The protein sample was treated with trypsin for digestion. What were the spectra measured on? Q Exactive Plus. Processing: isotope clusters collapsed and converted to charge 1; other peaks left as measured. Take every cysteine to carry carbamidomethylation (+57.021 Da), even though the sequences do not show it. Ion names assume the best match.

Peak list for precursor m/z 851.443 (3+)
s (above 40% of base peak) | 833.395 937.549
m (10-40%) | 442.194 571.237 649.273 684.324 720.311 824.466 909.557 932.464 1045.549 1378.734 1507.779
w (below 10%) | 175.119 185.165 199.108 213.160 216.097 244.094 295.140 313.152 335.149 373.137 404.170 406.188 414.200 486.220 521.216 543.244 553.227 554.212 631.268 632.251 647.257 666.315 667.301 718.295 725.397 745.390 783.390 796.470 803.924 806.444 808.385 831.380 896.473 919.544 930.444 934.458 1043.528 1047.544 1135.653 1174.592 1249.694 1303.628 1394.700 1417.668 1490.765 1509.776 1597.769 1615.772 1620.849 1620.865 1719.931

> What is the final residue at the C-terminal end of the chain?
R, that is, arginine.

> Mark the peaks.
| m/z | ion |
|---|---|
| 175.119 | y1 +R |
| 335.149 | y2 +C |
| 406.188 | y3 +A |
| 521.216 | y4 +D |
| 649.273 | y5 +Q |
| 720.311 | y6 +A |
| 833.395 | y7 +I |
| 932.464 | y8 +V |
| 1045.549 | y9 +L |
| 1174.592 | y10 +E |
| 1303.628 | y11 +E |
| 1417.668 | y12 +N |
| 1615.772 | y14 +PT |
| 808.385 | y14++ |
| 725.397 | b7 |
| 824.466 | b8 +V |
| 937.549 | b9 +I |
| 1135.653 | b11 +PT |
| 1249.694 | b12 +N |
| 1378.734 | b13 +E |
| 1507.779 | b14 +E |
| 1620.865 | b15 +L |
| 1719.931 | b16 +V |
| 631.268 | y5-H2O |
| 632.251 | y5-NH3 |
| 1597.769 | y14-H2O |
| 919.544 | b9-H2O |
| 1490.765 | b14-NH3 |
| 745.390 | b14-H2O++ |
| 796.470 | a8 |
| 909.557 | a9 |
| 185.165 | int IV-CO |
| 199.108 | int PT |
| 213.160 | int IV |
| 216.097 | int TN |
| 244.094 | int NE |
| 295.140 | int PTN-H2O |
| 313.152 | int PTN |
| 373.137 | int NEE |
| 442.194 | int PTNE |
| 486.220 | int NEEL |
| 571.237 | int PTNEE |
| 684.324 | int PTNEEL |

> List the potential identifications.
EGTRPAIVIPTNEELVIAQDACR - 99%

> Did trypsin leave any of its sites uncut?
Missed cleavages: none.